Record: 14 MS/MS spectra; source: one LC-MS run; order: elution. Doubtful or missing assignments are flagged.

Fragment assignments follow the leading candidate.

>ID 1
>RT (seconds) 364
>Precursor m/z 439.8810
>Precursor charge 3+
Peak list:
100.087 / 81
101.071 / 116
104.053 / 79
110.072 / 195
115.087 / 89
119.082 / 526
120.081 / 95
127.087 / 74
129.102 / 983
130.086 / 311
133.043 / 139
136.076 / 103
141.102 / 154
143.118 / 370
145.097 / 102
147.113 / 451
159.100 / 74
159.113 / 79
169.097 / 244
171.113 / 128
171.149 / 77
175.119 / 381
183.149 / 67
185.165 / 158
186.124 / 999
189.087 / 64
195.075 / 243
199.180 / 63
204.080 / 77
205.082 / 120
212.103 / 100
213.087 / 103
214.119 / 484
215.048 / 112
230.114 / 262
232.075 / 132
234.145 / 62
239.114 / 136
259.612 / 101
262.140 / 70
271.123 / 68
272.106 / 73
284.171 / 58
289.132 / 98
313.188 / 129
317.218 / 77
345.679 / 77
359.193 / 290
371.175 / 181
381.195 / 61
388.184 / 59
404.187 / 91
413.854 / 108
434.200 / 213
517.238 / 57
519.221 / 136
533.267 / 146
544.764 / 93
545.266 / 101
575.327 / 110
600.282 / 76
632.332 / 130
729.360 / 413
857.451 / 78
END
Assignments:
y1-18 129.10
y1 147.11
y6 729.36
y1-17 130.09
y3 359.19
b2 230.11
PLC(+57.02) internal 371.18
imm(C(cam)) 133.04
y4 519.22
imm(Q) 101.07
b2-17 213.09
y9(2+) 13C 545.27
b2-18 212.10
y9(2+) 544.76
y7 857.45
y10-17(2+) 600.28
y2 262.14
Sequence: TQAC(+57.02)KPLC(+57.02)PDK
Certainty: firm
Other contenders: none

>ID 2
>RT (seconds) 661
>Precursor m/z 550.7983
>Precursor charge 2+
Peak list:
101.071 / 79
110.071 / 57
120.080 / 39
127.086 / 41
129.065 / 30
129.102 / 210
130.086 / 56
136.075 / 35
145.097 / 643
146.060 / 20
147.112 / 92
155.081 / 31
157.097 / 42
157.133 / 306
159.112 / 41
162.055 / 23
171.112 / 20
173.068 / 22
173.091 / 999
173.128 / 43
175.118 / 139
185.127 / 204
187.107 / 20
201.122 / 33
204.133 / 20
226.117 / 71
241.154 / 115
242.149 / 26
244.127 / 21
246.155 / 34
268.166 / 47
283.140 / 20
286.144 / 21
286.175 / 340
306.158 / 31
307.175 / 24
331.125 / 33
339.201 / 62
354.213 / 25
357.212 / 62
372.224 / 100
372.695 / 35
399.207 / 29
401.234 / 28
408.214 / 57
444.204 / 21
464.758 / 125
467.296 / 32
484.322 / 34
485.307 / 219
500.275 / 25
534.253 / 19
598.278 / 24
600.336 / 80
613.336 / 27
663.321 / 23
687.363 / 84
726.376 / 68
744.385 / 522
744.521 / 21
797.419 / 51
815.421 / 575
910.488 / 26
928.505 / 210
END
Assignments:
b2 173.09
a2 145.10
y8 815.42
y7 744.39
b3 286.18
AL-28 internal 157.13
y4 485.31
y1-18 129.10
y9 928.51
AL internal 185.13
y9(2+) 464.76
y3 372.22
y1 147.11
y6 687.36
y5 600.34
AG-28 internal 101.07
D(-18.01)K internal 226.12
y7-18 726.38
b4-18 339.20
b4 357.21
y8(2+) 408.21
y1-17 130.09
y8-18 797.42
b3-18 268.17
y7(2+) 372.70
AGSD internal 331.13
y4-18 467.30
b2-18 155.08
AG internal 129.07
y8-18(2+) 399.21
LAG internal 242.15
y9-18 910.49
y10(2+) 500.28
y3-18 354.21
b7-18 598.28
Sequence: TALAGSDID(-18.01)KK
Certainty: fair
Other contenders: TALAGSDIKD(-18.01)K [speculative]

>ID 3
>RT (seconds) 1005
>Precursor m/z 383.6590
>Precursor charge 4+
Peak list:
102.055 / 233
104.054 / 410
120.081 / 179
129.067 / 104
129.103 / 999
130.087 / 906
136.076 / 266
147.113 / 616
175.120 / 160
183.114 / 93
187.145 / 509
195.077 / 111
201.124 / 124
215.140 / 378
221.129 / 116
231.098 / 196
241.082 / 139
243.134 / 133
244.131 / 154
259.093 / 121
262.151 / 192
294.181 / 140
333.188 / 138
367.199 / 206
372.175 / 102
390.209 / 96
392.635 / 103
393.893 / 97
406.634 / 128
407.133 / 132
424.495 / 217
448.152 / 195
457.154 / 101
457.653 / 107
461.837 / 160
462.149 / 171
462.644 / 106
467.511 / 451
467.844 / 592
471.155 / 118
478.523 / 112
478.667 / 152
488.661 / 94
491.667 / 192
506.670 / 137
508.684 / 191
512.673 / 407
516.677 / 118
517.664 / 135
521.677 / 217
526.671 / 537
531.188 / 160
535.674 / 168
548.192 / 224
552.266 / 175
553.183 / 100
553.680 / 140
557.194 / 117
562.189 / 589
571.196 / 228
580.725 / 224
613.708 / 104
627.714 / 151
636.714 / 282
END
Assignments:
y1-18 129.10
y1-17 130.09
y1 147.11
imm(M) 104.05
a2 215.14
imm(E) 102.06
y11(2+) 580.73
y10(2+) 531.19
y9-18(2+) 478.67
b2 243.13
y7-17(2+) 407.13
b3 372.18
Sequence: IEEVSSGPGC(+57.02)EAMK plus a potassium ion in place of a proton (+37.956 Da), site not determined
Certainty: speculative
Other contenders: none

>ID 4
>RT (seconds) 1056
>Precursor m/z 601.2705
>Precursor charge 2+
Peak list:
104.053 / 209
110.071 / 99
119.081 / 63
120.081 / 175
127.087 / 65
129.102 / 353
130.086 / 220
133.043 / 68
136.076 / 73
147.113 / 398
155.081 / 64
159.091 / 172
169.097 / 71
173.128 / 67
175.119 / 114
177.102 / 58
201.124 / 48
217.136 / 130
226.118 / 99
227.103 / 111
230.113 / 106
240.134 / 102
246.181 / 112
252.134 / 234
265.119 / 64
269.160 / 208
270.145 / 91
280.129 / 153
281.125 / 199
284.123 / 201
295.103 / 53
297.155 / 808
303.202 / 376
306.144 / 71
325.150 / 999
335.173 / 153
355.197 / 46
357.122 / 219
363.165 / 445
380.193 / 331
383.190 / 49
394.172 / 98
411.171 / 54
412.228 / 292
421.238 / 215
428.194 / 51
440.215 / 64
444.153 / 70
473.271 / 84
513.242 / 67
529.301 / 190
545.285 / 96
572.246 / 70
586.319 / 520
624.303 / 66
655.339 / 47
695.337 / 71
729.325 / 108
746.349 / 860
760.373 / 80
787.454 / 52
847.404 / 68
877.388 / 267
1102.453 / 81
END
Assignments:
b4 325.15
y7 746.35
a4 297.16
y6 586.32
y1 147.11
y3 303.20
y1-18 129.10
y8 877.39
y1-17 130.09
D(-18.01)AGM internal 357.12
imm(M) 104.05
GPE internal 284.12
y5 529.30
y2 246.18
PE internal 227.10
y7-17 729.33
a3 240.13
a2 169.10
C(+57.02)GPE internal 444.15
imm(C(cam)) 133.04
GP-28 internal 127.09
GP internal 155.08
PEGV internal 383.19
Sequence: VD(-18.01)AGMC(+57.02)GPEGVK
Certainty: good
Other contenders: none

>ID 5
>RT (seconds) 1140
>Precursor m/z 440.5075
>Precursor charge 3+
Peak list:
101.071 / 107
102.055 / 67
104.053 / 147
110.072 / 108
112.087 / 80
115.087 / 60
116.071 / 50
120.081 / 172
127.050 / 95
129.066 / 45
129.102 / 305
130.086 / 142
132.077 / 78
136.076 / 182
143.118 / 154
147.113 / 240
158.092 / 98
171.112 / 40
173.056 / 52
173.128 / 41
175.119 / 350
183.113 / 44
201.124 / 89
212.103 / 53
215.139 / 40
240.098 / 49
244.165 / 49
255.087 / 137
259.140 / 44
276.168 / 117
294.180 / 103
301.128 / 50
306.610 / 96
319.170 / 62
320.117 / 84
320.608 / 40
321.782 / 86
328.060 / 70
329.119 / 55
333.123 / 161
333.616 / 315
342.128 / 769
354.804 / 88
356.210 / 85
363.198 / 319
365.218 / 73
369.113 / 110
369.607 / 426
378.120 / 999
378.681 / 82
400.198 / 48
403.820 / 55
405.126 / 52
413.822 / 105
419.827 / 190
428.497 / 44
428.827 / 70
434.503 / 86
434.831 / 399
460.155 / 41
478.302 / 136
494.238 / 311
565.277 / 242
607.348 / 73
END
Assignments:
prec-17(3+) 434.83
y1 175.12
y3 363.20
y4 494.24
y5 565.28
imm(M) 104.05
y2 276.17
a1 101.07
y1-17 158.09
prec-18(3+) 434.50
imm(R-17) 112.09
y2-17 259.14
Sequence: QEVNMDAMSTR and a potassium ion in place of a proton (+37.956 Da), position not fixed by the fragments
Certainty: good
Other contenders: none

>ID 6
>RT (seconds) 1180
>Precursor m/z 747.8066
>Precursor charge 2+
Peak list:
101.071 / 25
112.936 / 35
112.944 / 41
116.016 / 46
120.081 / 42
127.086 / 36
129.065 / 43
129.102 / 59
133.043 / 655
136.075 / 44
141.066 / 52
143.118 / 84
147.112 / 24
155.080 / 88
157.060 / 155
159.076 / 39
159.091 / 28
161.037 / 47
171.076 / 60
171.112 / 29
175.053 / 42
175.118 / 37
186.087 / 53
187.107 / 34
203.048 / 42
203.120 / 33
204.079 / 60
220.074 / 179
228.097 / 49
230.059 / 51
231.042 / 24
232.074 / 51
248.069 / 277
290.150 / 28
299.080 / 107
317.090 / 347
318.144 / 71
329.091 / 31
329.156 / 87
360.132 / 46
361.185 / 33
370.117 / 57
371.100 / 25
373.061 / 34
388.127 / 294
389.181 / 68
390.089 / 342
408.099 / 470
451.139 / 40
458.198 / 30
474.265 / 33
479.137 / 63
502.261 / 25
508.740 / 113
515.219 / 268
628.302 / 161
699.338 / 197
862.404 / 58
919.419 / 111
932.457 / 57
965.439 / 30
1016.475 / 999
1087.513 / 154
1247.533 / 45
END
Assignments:
y10 1016.48
a1 133.04
b3 408.10
b3-18 390.09
b2 248.07
y5 515.22
y7 699.34
a2 220.07
y6 628.30
y11 1087.51
y10(2+) 508.74
y9 919.42
PG internal 155.08
y3 329.16
LG-28 internal 143.12
PGY internal 318.14
APGY internal 389.18
b4 479.14
C(+57.02)A-28 internal 204.08
y8 862.40
C(+57.02)A internal 232.07
b2-18 230.06
y12 1247.53
imm(Y) 136.08
a4 451.14
y1 175.12
PG-28 internal 127.09
y4 458.20
LG internal 171.11
PGYAL internal 502.26
Sequence: C(+57.02)SC(+57.02)APGYALGED(-18.01)GR
Certainty: good
Other contenders: none

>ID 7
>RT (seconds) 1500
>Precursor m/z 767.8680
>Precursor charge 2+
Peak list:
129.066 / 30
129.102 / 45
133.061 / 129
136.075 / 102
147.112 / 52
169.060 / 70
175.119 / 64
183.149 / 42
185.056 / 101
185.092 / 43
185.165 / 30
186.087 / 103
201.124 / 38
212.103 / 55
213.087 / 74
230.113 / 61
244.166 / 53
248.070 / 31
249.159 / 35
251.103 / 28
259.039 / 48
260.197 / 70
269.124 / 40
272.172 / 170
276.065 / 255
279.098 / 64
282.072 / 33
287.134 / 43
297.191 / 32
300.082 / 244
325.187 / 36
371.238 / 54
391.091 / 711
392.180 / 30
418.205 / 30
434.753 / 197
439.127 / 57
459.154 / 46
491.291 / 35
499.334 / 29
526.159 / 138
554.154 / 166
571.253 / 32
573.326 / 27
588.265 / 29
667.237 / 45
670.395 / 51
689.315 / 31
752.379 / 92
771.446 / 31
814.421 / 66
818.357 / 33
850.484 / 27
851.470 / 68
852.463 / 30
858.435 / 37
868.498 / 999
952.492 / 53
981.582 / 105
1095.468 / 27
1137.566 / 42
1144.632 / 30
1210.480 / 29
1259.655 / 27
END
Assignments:
y8 868.50
b3 391.09
b2 276.07
y8(2+) 434.75
y2 272.17
b4 554.15
a4 526.16
y9 981.58
imm(Y) 136.08
y8-17 851.47
y1 175.12
DY internal 279.10
C(+57.02)DY internal 439.13
y3 371.24
y6 670.40
b5 667.24
y9(2+) 491.29
a2 248.07
y7 771.45
DYL internal 392.18
y10 1144.63
y4 499.33
DY-28 internal 251.10
y8-18 850.48
Sequence: DC(+57.02)DYLPTGNKVPR
Certainty: firm
Other contenders: none

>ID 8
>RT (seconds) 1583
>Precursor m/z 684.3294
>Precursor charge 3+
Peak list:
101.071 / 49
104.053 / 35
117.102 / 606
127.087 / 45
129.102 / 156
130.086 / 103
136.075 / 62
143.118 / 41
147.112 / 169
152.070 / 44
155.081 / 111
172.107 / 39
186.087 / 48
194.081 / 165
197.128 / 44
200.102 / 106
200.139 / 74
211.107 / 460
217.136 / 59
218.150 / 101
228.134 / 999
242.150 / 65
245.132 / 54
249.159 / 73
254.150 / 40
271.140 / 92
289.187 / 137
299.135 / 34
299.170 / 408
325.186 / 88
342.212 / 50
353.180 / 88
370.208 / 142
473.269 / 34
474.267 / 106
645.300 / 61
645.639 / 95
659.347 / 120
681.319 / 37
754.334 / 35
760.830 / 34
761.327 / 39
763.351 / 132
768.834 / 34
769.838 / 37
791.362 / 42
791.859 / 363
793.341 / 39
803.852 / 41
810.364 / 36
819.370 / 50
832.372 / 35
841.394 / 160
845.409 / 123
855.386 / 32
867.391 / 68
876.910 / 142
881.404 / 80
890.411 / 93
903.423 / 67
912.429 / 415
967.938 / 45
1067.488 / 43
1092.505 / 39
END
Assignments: nothing assigned
Sequence: no confident match

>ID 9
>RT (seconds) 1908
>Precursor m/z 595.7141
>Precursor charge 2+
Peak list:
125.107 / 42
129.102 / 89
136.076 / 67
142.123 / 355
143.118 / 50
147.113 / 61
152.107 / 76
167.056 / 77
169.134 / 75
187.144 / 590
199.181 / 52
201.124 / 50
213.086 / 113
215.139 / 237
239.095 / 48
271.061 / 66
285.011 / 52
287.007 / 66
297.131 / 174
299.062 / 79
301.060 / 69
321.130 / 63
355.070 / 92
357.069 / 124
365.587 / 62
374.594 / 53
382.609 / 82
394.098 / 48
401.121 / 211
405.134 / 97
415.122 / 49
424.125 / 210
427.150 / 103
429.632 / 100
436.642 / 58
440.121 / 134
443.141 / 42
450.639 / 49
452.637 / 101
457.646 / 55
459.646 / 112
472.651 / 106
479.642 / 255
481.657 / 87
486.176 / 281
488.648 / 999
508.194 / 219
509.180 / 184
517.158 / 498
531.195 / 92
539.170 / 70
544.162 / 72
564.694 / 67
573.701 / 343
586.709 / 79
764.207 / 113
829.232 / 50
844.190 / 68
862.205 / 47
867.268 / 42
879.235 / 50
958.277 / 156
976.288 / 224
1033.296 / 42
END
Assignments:
a2 187.14
b2 215.14
y8 976.29
y8-18 958.28
y6 764.21
prec-18(2+) 586.71
y7 879.24
Sequence: ITPDMMGC(+57.02)VE with a calcium ion in place of two protons (+37.947 Da); the site is not settled
Certainty: tentative
Other contenders: none

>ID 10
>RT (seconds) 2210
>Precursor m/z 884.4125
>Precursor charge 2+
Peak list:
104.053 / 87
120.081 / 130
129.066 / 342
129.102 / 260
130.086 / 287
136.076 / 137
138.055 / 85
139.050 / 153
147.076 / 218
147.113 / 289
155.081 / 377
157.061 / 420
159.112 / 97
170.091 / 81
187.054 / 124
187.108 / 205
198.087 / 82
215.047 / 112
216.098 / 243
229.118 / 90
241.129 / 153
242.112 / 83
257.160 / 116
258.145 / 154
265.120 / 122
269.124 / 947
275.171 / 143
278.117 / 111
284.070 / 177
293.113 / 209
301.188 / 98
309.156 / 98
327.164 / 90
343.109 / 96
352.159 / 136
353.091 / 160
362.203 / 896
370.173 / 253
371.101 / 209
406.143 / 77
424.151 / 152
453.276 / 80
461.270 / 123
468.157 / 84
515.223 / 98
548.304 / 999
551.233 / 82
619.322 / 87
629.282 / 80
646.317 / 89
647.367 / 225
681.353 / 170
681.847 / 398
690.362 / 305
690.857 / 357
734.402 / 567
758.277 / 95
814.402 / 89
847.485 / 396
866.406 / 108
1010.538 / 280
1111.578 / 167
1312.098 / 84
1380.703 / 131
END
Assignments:
y5 548.30
PGN internal 269.12
y3 362.20
y7 734.40
y13-17(2+) 681.85
y8 847.49
PG internal 155.08
y13(2+) 690.36
y1 147.11
y1-17 130.09
y9 1010.54
y1-18 129.10
PGNT internal 370.17
NT internal 216.10
y6 647.37
b4-18 371.10
SV internal 187.11
b3-18 284.07
y13-18(2+) 681.35
y10 1111.58
y2-17 258.15
y2 275.17
imm(Y) 136.08
a2 187.05
y4 461.27
TY internal 265.12
y2-18 257.16
b2 215.05
SV-28 internal 159.11
b8 758.28
PGNTYL internal 646.32
b5-18 468.16
SPG internal 242.11
NT-18 internal 198.09
Sequence: C(+39.99)ASSPGNTYLSVSVSQK
Certainty: fair
Other contenders: none

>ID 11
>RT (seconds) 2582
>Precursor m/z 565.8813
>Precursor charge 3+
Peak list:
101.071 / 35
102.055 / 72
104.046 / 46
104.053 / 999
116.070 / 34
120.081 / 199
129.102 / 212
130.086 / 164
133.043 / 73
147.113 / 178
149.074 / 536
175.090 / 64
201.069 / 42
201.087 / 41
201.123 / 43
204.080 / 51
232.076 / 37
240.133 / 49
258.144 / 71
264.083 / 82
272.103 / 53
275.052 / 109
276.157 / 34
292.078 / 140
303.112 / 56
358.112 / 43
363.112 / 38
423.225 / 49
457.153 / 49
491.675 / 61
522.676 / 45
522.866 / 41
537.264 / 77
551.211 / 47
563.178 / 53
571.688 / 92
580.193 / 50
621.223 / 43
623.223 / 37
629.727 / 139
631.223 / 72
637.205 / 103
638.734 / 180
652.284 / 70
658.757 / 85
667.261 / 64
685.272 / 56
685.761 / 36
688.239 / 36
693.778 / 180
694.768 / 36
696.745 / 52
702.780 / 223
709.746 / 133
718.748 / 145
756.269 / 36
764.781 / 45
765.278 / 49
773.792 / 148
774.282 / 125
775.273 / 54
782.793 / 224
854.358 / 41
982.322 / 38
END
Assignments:
imm(M) 104.05
y14(2+) 782.79
y13(2+) 702.78
y1-18 129.10
imm(F) 120.08
y13-18(2+) 693.78
y1 147.11
y1-17 130.09
y14-18(2+) 773.79
b2 292.08
y14-17(2+) 774.28
y12-17(2+) 658.76
a2 264.08
y4 537.26
imm(C(cam)) 133.04
imm(E) 102.06
y2-18 258.14
y5 652.28
y12(2+) 667.26
C(+57.02)AA internal 303.11
C(+57.02)A-28 internal 204.08
y3 423.23
y7 854.36
b3 363.11
C(+57.02)A internal 232.08
y11-17(2+) 623.22
y2 276.16
Sequence: MC(+57.02)AAEAAVSDDNFEK plus a calcium ion in place of two protons (+37.947 Da), site not determined
Certainty: good
Other contenders: none

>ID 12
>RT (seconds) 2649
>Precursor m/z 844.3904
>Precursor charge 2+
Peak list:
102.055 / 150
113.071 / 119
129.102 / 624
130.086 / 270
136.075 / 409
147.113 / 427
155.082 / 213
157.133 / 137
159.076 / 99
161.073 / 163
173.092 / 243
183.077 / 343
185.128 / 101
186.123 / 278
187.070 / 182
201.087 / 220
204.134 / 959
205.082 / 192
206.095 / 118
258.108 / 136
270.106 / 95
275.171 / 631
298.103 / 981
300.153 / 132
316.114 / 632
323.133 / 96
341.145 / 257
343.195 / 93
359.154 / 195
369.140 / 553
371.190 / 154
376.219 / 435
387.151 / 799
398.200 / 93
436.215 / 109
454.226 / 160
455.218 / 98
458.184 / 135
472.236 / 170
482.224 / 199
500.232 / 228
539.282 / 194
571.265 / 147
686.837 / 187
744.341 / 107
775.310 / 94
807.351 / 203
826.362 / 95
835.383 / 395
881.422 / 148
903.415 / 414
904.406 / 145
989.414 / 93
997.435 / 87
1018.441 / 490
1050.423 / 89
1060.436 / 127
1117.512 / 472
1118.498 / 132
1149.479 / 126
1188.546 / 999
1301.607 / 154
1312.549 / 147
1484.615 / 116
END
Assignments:
y12 1188.55
b3-18 298.10
y2 204.13
b4 387.15
b3 316.11
y3 275.17
y1-18 129.10
b4-18 369.14
y10 1018.44
y11 1117.51
y4 376.22
y1 147.11
imm(Y) 136.08
prec-18(2+) 835.38
b2-18 183.08
y2-18 186.12
y1-17 130.09
a2 173.09
b5 500.23
b2 201.09
b8 807.35
b5-18 482.22
a4 359.15
y5 539.28
y14(2+) 686.84
AD internal 187.07
a5 472.24
ADAI internal 371.19
a1 102.06
y9 881.42
b13 1312.55
b6 571.27
AI-28 internal 157.13
ADA internal 258.11
DAI internal 300.15
y15(2+) 744.34
AI internal 185.13
AD-28 internal 159.08
b11 1050.42
Sequence: EADAIAVDGGEVYTAGK + a sodium ion in place of a proton (+21.982 Da) (site open)
Certainty: good
Other contenders: none

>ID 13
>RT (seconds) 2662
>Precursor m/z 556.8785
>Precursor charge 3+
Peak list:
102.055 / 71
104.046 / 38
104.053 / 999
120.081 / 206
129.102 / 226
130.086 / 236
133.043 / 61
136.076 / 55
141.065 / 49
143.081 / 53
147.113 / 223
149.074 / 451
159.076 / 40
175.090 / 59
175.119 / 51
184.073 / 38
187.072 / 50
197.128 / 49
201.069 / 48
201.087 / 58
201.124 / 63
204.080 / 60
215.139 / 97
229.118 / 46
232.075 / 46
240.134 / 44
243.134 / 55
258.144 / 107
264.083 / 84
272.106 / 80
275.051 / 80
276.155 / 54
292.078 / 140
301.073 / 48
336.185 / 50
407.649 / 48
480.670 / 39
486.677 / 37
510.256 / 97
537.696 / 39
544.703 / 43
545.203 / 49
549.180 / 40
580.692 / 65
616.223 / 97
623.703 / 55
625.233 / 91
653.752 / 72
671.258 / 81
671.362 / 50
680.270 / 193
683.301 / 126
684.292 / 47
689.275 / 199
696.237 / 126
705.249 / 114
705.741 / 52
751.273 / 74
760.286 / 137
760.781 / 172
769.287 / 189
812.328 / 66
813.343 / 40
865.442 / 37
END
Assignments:
imm(M) 104.05
y1-17 130.09
y1-18 129.10
y1 147.11
imm(F) 120.08
y13(2+) 689.28
y13-18(2+) 680.27
y14(2+) 769.29
y14-17(2+) 760.78
b2 292.08
y14-18(2+) 760.29
y2-18 258.14
y4 510.26
b6-18 616.22
a2 264.08
y12(2+) 653.75
imm(E) 102.06
imm(C(cam)) 133.04
C(+57.02)A-28 internal 204.08
AE internal 201.09
y2 276.16
AA internal 143.08
y10-17(2+) 545.20
C(+57.02)A internal 232.08
Sequence: MC(+57.02)AAEAAVSDDSFEK with a calcium ion in place of two protons (+37.947 Da) (unlocalised)
Certainty: tentative
Other contenders: none

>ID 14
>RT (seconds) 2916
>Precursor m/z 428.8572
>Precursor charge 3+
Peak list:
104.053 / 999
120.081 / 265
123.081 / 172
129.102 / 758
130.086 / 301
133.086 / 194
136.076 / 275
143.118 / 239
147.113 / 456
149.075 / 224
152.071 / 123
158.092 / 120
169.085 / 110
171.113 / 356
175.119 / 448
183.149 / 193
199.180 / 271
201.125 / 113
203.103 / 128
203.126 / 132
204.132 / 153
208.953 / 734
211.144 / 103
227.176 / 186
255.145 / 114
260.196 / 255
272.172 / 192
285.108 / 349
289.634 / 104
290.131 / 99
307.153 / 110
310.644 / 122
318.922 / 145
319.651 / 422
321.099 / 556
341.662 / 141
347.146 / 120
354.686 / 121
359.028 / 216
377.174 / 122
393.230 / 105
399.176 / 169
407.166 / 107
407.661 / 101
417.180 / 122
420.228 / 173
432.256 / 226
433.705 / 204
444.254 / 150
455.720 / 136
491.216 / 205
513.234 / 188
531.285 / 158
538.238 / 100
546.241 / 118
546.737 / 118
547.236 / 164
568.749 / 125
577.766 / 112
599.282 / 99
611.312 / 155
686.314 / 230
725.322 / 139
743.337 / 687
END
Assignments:
imm(M) 104.05
y1 175.12
y2 272.17
y9(2+) 513.23
y7(2+) 399.18
y5 531.29
y4 444.25
y8(2+) 455.72
y10-17(2+) 568.75
y1-17 158.09
y2-17 255.15
Sequence: MQDIDLSATPR and a calcium ion in place of two protons (+37.947 Da), position not fixed by the fragments
Certainty: good
Other contenders: none

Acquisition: This sample is of Salmo salar origin. Serum diluted in Tris/SDS buffer, reduced with DTT, FASP clean-up, iodoacetamide alkylation, trypsin digestion, C18 StageTip desalting; 60 min C18 nanoLC gradient, Q Exactive data-dependent top-12 HCD, label-free. Experimental condition: material: blood serum. Peptides were produced with trypsin as the protease. Fragmentation was carried out by HCD, with Q Exactive as the instrument.